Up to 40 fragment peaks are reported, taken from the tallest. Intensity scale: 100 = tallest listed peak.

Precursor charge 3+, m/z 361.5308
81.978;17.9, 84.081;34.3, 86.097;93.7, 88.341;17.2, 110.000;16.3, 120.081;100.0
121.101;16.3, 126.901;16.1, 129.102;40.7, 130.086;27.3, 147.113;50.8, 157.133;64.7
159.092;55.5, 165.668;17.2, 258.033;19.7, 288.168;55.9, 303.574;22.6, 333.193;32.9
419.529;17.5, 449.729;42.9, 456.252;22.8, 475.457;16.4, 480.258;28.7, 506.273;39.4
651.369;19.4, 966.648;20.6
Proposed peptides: {"AIRDFFWK": "99%"}
Intensity explained: 70%; Backbone bonds with an ion: 6 of 7; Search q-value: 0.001; Source protein: Deoxyribose-phosphate aldolase (DERA, Q3T0V9); Residues: 239-246; Species: Bos taurus; Precursor neutral mass: 1081.571 Da
Assignments:
81.978;17.9 [none], 84.081;34.3 [K-17 immonium], 86.097;93.7 [L/I immonium], 88.341;17.2 [none], 110.000;16.3 [none], 120.081;100.0 [F immonium]
121.101;16.3 [none], 126.901;16.1 [none], 129.102;40.7 [y1-18], 130.086;27.3 [y1-17], 147.113;50.8 [y1], 157.133;64.7 [a2]
159.092;55.5 [W immonium], 165.668;17.2 [none], 258.033;19.7 [none], 288.168;55.9 [none], 303.574;22.6 [none], 333.193;32.9 [y2]
419.529;17.5 [none], 449.729;42.9 [y6^2+], 456.252;22.8 [b4], 475.457;16.4 [none], 480.258;28.7 [y3], 506.273;39.4 [y7^2+]
651.369;19.4 [none], 966.648;20.6 [none]

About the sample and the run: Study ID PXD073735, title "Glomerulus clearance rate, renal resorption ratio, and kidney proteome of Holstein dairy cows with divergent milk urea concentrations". Sampled organism(s): Bos taurus. Experimental condition: strain: German Holstein; material: kidney cortex and medulla; medium: total mixed ration, 15% crude protein. Proteolysis: trypsin. The measurements were made on Q Exactive HF.